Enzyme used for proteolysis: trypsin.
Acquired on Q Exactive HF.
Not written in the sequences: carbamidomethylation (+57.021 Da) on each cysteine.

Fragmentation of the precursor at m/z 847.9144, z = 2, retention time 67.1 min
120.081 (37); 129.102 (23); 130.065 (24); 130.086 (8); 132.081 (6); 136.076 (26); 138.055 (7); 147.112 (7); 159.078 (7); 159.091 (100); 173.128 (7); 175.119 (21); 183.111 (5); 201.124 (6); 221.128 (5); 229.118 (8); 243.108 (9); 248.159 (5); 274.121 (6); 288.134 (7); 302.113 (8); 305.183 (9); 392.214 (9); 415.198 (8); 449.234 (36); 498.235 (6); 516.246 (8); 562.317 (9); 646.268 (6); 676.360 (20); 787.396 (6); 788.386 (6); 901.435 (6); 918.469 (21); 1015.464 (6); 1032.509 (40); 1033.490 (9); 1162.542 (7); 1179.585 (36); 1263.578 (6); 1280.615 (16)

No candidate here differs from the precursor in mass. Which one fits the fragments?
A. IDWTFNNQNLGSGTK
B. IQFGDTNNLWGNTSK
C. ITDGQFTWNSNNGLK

A
b and y ions that find a matching peak: 14 for A, 3 for B and 2 for C.

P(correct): 0.99
What each peak is: 120.081 imm F, 129.102 y1-H2O, 130.086 y1-NH3, 147.112 y1, 159.078 internal GT, 159.091 imm W, 201.124 a2, 229.118 b2, 243.108 internal NQ, 248.159 y2, 274.121 internal DW-CO, 288.134 internal WT, 302.113 internal DW, 305.183 y3, 392.214 y4, 415.198 b3, 449.234 y5, 498.235 b4-H2O, 516.246 b4, 562.317 y6, 676.360 y7, 787.396 y8-NH3, 901.435 y9-NH3, 918.469 y9, 1015.464 y10-NH3, 1032.509 y10, 1162.542 y11-NH3, 1179.585 y11, 1263.578 y12-NH3, 1280.615 y12